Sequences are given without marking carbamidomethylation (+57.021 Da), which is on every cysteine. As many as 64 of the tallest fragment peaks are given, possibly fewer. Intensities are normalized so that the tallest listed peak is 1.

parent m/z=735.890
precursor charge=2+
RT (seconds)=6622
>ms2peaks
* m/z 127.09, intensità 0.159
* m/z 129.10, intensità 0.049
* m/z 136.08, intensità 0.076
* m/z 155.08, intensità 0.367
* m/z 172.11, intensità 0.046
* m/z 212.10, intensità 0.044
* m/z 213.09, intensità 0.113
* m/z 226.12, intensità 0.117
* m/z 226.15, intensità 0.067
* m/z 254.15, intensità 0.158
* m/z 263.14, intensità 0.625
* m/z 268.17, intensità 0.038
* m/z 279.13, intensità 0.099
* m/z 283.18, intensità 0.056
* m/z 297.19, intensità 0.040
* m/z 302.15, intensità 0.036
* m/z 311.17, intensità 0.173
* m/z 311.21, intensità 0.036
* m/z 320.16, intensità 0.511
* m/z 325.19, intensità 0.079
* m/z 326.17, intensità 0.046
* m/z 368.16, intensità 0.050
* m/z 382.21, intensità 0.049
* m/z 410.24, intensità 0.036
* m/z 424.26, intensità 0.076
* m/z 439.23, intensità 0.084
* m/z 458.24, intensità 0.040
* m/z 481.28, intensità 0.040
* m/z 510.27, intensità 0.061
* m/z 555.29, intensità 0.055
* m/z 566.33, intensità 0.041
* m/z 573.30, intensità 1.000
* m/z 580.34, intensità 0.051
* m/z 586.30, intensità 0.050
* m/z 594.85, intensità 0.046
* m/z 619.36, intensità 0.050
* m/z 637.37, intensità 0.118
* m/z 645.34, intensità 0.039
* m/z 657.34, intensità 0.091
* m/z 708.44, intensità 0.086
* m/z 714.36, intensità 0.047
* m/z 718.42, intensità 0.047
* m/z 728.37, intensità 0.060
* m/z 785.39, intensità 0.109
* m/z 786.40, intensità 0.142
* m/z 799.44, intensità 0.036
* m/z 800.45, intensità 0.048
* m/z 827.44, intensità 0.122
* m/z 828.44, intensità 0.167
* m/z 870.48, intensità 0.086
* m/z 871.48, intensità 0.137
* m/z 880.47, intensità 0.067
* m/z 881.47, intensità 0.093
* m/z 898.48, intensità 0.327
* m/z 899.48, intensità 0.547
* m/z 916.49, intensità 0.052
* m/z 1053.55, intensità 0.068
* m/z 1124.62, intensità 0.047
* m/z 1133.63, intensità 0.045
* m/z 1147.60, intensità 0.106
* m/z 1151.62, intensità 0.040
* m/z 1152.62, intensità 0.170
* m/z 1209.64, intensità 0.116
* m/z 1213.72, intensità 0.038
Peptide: APGVGGAFAGIPGVGPF
Confidence: very high, 99%
Elemental formula: C70H103N17O18 | Calculated mass: 1469.7667 Da | Matched intensity: 55% | Bond coverage: 11 of 16 | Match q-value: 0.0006 | Protein match: Elastin (ELN, P15502) | Location: 179-195 | Taxon: Homo sapiens | Precursor neutral mass: 1469.765 Da | Cleavage: one end was not made by the enzyme | Order not shown by the fragments: A1-G3, P12-V14, P16-F17
Assignments: 127.09 -> int. PG-CO, 155.08 -> int. PG, 226.12 -> b3, 254.15 -> int. PGV, 263.14 -> y2, 268.17 -> int. GIP, 297.19 -> a4, 302.15 -> y3-H2O, 311.17 -> int. PGVG, 320.16 -> y3, 325.19 -> b4, 382.21 -> b5, 439.23 -> b6, 510.27 -> b7, 573.30 -> y6, 657.34 -> b8, 728.37 -> b9, 785.39 -> b10, 870.48 -> a11, 880.47 -> b11-H2O, 898.48 -> b11, 1151.62 -> b14

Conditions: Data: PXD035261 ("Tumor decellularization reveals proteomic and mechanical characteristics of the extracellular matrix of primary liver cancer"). Organism(s): Homo sapiens. enzyme=trypsin. The peptide ions were fragmented by HCD; the mass spectrometer was Orbitrap Fusion Lumos.